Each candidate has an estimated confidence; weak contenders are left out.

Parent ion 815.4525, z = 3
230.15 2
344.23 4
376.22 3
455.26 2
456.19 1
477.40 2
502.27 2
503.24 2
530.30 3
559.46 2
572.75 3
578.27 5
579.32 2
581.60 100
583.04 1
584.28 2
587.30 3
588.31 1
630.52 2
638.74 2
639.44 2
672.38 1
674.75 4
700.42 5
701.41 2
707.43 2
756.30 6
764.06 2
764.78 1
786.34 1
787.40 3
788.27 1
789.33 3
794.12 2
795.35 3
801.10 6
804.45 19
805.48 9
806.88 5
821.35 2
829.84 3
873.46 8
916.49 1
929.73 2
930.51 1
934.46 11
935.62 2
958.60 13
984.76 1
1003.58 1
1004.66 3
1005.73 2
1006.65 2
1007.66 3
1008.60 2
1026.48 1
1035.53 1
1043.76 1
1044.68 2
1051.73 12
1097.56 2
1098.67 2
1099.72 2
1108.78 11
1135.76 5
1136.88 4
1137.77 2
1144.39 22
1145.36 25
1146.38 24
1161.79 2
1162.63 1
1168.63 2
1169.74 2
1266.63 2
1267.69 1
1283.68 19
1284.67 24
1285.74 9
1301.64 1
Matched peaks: y6++ at 581.60; b9 at 1283.68; y5 at 804.45; b6 at 934.46; y5 isotope at 805.48; y11++ at 873.46; y3 at 578.27; b4 at 700.42; b1 at 344.23; b3 at 587.30; b2 at 530.30; y1 at 376.22; a2 at 502.27; b7 at 1097.56; y4 at 707.43; y3 isotope at 579.32; y12++ at 929.73; y2 at 477.40; b4 isotope at 701.41; b6 isotope at 935.62; b8 at 1168.63; b3 isotope at 588.31
Rank 1: [TMT6plex]-NWGLSFYADK[TMT6plex]PETTK[TMT6plex] (prob. 0.99)
Calculated monoisotopic mass: 2443.3356 Da | Error: +0.0 ppm | Intensity explained: 45% | Cleavages seen: 13 of 14 | Source protein: Alpha-1-acid glycoprotein 2 (ORM2, P19652) | Measured neutral mass: 2443.336 Da

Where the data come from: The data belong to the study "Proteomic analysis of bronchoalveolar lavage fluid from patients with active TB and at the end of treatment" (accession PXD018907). The material is from Homo sapiens. The sample: material: bronchoalveolar lavage fluid supernatant; mixed groups: active TB pretreatment and end of treatment in one TMT set; extract: albumin and IgG depleted, C18 StageTip fractionated peptides; fraction: fraction 8. Protease: trypsin. Instrument and fragmentation method: Orbitrap Fusion Lumos, CID. Fragment tolerance: 0.5 m/z.